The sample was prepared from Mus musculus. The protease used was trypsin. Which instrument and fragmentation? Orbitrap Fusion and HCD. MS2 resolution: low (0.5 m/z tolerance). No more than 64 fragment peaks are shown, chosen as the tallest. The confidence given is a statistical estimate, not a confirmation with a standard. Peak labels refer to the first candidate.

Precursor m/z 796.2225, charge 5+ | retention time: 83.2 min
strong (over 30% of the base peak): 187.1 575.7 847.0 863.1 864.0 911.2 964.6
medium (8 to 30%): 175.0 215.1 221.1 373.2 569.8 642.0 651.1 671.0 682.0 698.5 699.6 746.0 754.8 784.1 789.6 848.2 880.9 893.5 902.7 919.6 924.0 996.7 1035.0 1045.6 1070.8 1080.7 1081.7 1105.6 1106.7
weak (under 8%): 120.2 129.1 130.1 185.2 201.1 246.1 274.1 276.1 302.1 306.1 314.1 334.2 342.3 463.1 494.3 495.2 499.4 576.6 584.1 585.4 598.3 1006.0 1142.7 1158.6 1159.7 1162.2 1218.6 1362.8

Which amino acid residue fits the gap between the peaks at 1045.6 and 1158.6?
They sit 113.0 apart, and that matches leucine or isoleucine (L/I) (residue mass 113.1).

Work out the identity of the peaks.
246.1 y2, 1045.6 y10, 1158.6 y11, 1362.8 y13, 682.0 y13^2, 847.0 y16^2, 911.2 y17^2, 1035.0 y19^2, 1070.8 y20^2, 221.1 b4^2, 893.5 b9, 642.0 b12^2, 698.5 b13^2, 754.8 b14^2, 863.1 b16^2, 919.6 b17^2, 671.0 b19^3, 342.3 y3-17, 996.7 b19-18^2, 120.2 imm. F

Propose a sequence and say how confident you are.
RGPESLPVGHHDIITDIATFQTTQGFIVTASRDGIVK (prob. 99%)

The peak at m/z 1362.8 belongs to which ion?
The ion at m/z 1362.8 is y13, corresponding to the last 13 residues (GFIVTASRDGIVK), charge 1+.

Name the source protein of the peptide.
Phosphoinositide 3-kinase regulatory subunit 4 (Pik3r4, Q8VD65), residues 1319 to 1355.

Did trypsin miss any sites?
The chain stayed uncut after R1 and R32, which makes 2.

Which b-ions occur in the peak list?
b4, b9, b12, b13, b14, b16, b17 and b19.